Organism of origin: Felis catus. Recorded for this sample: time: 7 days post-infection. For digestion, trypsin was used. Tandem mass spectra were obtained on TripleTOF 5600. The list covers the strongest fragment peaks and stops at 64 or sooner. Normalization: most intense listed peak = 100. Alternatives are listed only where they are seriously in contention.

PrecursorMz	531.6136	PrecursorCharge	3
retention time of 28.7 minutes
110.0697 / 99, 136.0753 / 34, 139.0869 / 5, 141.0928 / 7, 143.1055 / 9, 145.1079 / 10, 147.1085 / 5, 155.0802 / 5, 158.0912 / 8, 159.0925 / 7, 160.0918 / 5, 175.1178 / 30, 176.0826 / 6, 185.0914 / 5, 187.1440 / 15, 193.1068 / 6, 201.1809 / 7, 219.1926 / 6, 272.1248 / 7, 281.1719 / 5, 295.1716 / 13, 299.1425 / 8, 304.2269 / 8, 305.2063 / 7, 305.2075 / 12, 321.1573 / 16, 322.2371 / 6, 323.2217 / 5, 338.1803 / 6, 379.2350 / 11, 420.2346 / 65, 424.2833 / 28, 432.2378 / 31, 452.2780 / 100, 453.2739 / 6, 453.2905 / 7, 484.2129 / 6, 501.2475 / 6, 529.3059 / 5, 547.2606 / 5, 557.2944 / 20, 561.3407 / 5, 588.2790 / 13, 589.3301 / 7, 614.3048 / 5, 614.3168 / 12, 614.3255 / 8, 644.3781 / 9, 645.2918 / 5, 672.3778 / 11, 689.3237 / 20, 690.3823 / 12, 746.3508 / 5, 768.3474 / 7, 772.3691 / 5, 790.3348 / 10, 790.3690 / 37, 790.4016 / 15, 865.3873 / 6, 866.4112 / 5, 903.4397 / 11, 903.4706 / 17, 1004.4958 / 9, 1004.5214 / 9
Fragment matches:
y1 175.1178
y2 338.1803
y3 501.2475
y4 588.2790
y5 689.3237
y6 790.3690
y7 903.4397
y8 1004.4958
b1 452.2780
b2 589.3301
b2(2+) 295.1716
b3 690.3823
y1-NH3 158.0912
y2-NH3 321.1573
y3-NH3 484.2129
b3-H2O 672.3778
a1 424.2833
a2 561.3407
Imm-H 110.0697
Imm-Y 136.0753
Top hit: [iTRAQ8plex]-FHTITTSYYR
How sure: secure
Modified residues: an iTRAQ 8-plex tag on the N-terminus
Intensity explained: 52%
Bonds covered: 9 of 9
From protein: small monomeric GTPase (RAB10, A0ABI7XND0)
Position in protein: 74-83
Precursor neutral mass: 1591.819 Da
Residues the ladder does not order: none